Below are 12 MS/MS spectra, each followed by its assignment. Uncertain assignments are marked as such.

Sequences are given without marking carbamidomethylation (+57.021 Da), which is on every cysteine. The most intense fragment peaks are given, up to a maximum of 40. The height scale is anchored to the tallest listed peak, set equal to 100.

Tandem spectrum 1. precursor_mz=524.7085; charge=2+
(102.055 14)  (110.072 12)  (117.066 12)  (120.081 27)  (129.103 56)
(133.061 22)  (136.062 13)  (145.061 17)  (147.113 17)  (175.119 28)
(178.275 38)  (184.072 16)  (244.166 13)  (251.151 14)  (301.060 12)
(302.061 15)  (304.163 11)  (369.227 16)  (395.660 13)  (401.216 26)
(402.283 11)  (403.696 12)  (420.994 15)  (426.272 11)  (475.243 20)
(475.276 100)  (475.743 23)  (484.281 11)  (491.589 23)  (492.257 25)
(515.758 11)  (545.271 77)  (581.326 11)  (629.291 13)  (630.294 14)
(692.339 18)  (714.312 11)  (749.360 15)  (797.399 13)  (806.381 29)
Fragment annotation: 545.27 [y6-H3PO4]; 806.38 [y9-H3PO4]; 120.08 [immonium F]; 401.22 [y4-H3PO4]; 133.06 [y1]; 692.34 [y7-H3PO4]; 145.06 [b2]; 184.07 [b3-H2O]; 749.36 [y8-H3PO4]; 395.66 [y7(2+)]; 403.70 [y9-H3PO4(2+)]; 117.07 [a2]
Peptide call: GSGGFGST[Phospho]GKN, probability 65%; else GSGGFGS[Phospho]TGKN, probability 30%

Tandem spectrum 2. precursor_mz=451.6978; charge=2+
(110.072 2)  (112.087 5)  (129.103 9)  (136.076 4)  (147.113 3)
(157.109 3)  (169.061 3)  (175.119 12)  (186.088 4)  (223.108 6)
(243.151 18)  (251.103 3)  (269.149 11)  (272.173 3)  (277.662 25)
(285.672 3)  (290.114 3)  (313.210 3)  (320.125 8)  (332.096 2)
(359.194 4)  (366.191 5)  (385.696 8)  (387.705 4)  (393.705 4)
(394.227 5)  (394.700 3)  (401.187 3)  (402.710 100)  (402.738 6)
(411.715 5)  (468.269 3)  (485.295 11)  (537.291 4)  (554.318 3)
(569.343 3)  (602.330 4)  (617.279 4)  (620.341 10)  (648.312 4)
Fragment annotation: 402.71 [prec-H3PO4(2+)]; 277.66 [y5-H3PO4(2+)]; 243.15 [y4(2+)]; 175.12 [y1]; 485.30 [y4]; 320.13 [b3-H3PO4]; 223.11 [a2]; 112.09 [immonium R-NH3]; 136.08 [immonium Y]; 359.19 [y6-H3PO4(2+)]; 251.10 [b2]; 554.32 [y5-H3PO4]; 313.21 [y2-H2O]; 157.11 [y1-H2O]; 468.27 [y4-NH3]
Peptide call: SYS[Phospho]PGRR, probability 99%

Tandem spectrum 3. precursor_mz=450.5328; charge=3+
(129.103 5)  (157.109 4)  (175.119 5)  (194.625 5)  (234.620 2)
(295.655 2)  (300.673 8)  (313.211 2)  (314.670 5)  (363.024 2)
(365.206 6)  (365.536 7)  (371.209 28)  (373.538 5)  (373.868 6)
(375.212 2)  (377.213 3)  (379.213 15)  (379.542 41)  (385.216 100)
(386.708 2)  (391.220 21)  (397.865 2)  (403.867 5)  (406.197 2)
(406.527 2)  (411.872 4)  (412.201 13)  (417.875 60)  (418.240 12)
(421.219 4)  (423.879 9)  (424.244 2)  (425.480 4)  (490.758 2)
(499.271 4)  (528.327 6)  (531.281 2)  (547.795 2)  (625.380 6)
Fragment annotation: 417.88 [prec-H3PO4(3+)]; 175.12 [y1]; 194.63 [y3(2+)]; 157.11 [b2(2+)]; 295.66 [y5(2+)]; 386.71 [y7-H3PO4(2+)]; 313.21 [b2]
Peptide call: RRS[Phospho]LS[Phospho]SDRGR, probability 75%; else RRS[Phospho]LSS[Phospho]DRGR, probability 20%

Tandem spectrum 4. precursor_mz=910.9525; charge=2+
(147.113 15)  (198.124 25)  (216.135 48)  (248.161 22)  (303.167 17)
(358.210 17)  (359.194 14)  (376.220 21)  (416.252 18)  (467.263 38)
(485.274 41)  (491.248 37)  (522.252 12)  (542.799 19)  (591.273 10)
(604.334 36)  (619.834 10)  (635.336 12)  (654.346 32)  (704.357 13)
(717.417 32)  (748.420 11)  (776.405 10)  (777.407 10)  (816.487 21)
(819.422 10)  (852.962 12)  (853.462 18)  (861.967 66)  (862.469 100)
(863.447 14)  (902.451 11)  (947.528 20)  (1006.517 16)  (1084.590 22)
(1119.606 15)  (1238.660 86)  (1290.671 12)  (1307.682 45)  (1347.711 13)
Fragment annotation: 862.47 [prec-H3PO4(2+)+i]; 1238.66 [y11]; 861.97 [prec-H3PO4(2+)]; 216.14 [internal SK]; 1307.68 [y12-H3PO4]; 485.27 [b5-H3PO4]; 491.25 [y4]; 604.33 [y5]; 717.42 [y6]; 654.35 [y12-H3PO4(2+)]; 198.12 [internal SK-H2O]; 248.16 [y2]; 1084.59 [y9]; 376.22 [y3]; 816.49 [y7]; 947.53 [y8]; 542.80 [y9(2+)]; 416.25 [b4]; 358.21 [y3-H2O]; 303.17 [internal SSK]; 1006.52 [b10-H3PO4]; 147.11 [y1]; 1119.61 [b11-H3PO4]; 359.19 [y3-NH3]; 1347.71 [b13-H3PO4]; 522.25 [internal PGHMV]; 635.34 [internal PGHMVI]; 902.45 [prec-NH3(2+)]; 776.41 [b8-H3PO4]; 619.83 [y11(2+)]
Peptide call: ISSKS[Phospho]PGHMVILDQTK, probability 99%

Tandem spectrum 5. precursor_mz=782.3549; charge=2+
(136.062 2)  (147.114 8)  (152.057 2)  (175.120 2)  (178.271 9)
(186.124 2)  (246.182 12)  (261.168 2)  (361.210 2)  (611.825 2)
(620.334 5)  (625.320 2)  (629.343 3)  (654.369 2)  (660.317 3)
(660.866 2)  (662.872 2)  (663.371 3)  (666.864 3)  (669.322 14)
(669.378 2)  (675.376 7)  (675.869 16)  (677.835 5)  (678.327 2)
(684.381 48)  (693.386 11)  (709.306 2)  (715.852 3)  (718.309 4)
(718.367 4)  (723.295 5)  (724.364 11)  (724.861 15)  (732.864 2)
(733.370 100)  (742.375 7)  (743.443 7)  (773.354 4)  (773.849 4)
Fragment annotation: none
Peptide call: no confident match

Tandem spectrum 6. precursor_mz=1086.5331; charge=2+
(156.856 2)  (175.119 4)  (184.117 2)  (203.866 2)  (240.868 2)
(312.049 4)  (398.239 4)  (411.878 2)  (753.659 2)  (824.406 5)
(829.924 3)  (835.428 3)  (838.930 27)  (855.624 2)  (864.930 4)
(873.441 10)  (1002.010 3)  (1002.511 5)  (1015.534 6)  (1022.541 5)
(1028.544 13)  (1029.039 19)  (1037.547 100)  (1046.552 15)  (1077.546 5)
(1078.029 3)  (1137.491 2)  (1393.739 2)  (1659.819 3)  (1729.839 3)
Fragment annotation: none
Peptide call: no reliable match

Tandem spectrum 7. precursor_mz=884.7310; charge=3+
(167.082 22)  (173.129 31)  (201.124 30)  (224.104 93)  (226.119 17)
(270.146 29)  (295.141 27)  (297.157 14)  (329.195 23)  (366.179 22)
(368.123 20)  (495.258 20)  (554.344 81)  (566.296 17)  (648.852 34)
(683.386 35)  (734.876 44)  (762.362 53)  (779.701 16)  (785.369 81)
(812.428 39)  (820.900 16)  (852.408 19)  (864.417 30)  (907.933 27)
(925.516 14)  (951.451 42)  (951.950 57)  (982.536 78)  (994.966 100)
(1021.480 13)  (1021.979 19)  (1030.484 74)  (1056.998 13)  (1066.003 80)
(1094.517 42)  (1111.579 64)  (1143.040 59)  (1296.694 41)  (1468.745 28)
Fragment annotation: 994.97 [y20(2+)]; 554.34 [y5]; 1066.00 [y22(2+)]; 982.54 [y9]; 1030.48 [y21(2+)]; 1111.58 [y10]; 1143.04 [y24(2+)]; 951.95 [y19(2+)+i]; 762.36 [y24(3+)]; 734.88 [y14(2+)]; 951.45 [y19(2+)]; 1094.52 [y23(2+)]; 1296.69 [y12]; 812.43 [y7]; 683.39 [y6]; 648.85 [y12(2+)]; 173.13 [a2]; 864.42 [y17(2+)]; 201.12 [b2]; 270.15 [b3-H3PO4]; 1468.75 [y14]; 907.93 [y18(2+)]; 329.20 [y3]; 368.12 [b3]; 495.26 [b6-H3PO4]; 1021.98 [y21-NH3(2+)]; 566.30 [b7-H3PO4]; 226.12 [internal PGA]; 820.90 [y16(2+)]; 297.16 [internal PGAA]; 925.52 [y8]; 1057.00 [y22-H2O(2+)]; 1021.48 [y21-H2O(2+)]
Peptide call: SLS[Phospho]PGAASSSSGDGDGKEGLEEPKGPR, probability 98%

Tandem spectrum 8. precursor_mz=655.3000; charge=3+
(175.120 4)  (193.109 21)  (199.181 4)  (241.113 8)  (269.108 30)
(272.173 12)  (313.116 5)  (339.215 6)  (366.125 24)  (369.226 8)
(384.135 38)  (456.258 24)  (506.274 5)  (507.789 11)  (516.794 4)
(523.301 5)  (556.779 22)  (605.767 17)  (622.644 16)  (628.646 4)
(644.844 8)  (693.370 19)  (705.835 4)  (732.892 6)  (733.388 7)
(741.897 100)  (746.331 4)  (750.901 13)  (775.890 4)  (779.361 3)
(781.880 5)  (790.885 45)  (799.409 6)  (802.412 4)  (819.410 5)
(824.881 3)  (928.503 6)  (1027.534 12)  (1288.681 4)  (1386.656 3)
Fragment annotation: 741.90 [y14-H3PO4(2+)]; 790.89 [y14(2+)]; 384.14 [b3]; 269.11 [b2]; 366.13 [b3-H2O]; 456.26 [y4]; 693.37 [y13-H3PO4(2+)]; 622.64 [prec-H3PO4(3+)]; 272.17 [y2]; 644.84 [y12-H3PO4(2+)]; 241.11 [a2]; 799.41 [y15-H3PO4(2+)]; 781.88 [y14-H2O(2+)]; 705.84 [b13-H3PO4(2+)]; 746.33 [b7]; 175.12 [y1]; 1288.68 [y12-H3PO4]; 1386.66 [y12]; 779.36 [y6]
Peptide call: HMDPPPAPVQDRS[Phospho]PSPR, probability 95%

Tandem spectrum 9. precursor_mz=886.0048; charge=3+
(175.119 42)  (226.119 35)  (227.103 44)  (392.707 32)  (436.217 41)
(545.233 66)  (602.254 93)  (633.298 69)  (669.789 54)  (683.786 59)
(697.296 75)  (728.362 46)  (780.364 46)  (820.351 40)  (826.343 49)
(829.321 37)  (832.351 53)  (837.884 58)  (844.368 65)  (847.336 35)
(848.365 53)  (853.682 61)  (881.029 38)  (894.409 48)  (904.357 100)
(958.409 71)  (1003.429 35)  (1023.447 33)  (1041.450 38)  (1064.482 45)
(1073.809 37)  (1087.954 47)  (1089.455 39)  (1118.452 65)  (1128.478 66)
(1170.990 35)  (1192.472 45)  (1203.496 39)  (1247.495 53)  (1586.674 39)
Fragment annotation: none
Peptide call: unassigned

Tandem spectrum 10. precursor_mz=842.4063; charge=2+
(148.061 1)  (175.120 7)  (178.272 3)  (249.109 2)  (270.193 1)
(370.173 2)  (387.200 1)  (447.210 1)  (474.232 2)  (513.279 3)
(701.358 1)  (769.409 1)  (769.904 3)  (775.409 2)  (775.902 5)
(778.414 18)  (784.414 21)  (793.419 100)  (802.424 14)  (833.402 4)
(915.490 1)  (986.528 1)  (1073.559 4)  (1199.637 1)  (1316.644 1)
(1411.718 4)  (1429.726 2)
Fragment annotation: 793.42 [prec-H3PO4(2+)]; 175.12 [y1]; 1073.56 [y10]; 833.40 [prec-H2O(2+)]; 1411.72 [b14-H3PO4]; 513.28 [b5-H3PO4]; 370.17 [y3-NH3]; 1429.73 [y14-H3PO4]; 474.23 [y4]; 701.36 [y6]; 915.49 [y8]; 270.19 [b2]; 986.53 [y9]; 1199.64 [b12-H3PO4]; 1316.64 [y13-H3PO4]; 387.20 [y3]
Peptide call: RLSSS[Phospho]SATLLNSPDR, probability 45%; else RLS[Phospho]SSSATLLNSPDR, probability 30%; else RLSS[Phospho]SSATLLNSPDR, probability 20%

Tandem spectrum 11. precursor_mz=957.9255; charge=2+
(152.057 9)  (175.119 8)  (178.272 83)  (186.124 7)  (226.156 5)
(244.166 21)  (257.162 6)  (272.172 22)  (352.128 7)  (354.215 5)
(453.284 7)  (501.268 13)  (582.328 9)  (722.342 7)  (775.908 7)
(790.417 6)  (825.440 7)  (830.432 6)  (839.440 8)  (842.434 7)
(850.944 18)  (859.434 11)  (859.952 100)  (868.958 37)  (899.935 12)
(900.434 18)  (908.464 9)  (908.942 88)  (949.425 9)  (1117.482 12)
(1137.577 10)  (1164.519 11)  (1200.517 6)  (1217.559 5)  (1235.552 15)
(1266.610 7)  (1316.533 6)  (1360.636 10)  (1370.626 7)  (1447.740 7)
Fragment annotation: none
Peptide call: unassigned

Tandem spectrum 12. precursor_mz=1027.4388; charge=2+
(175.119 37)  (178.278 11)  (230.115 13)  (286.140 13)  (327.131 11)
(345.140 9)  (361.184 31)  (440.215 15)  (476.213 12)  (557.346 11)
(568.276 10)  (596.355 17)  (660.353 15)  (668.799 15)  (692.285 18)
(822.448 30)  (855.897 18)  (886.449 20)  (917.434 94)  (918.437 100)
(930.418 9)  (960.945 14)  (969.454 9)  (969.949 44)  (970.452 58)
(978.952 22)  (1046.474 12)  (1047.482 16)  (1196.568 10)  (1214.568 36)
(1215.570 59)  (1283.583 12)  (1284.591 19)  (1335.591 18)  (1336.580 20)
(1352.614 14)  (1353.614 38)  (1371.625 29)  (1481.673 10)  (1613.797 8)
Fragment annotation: 918.44 [y8+i]; 917.43 [y8]; 175.12 [y1]; 1214.57 [y11]; 361.18 [y3]; 692.29 [y6]; 440.22 [b5-H2O]; 286.14 [b3]; 230.12 [internal GAT]; 1046.47 [y9]; 476.21 [y4]; 1283.58 [y12-H3PO4]; 1196.57 [y11-H2O]; 568.28 [b6-H2O]; 345.14 [internal DGAT]
Peptide call: IDGATQSS[Phospho]PAEPKSEDADR, probability 90%; else IDGATQS[Phospho]SPAEPKSEDADR, probability 5%

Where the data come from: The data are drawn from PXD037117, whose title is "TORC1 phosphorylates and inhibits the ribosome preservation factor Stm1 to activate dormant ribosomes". Organisms in this study: Saccharomyces cerevisiae and Homo sapiens. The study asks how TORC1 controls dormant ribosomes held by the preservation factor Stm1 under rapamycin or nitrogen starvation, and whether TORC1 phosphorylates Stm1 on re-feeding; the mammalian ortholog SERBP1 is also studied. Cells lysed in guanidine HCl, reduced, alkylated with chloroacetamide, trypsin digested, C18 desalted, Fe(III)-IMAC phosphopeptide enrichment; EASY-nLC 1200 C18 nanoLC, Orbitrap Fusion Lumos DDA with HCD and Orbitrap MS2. The peptides were measured on Orbitrap Fusion Lumos.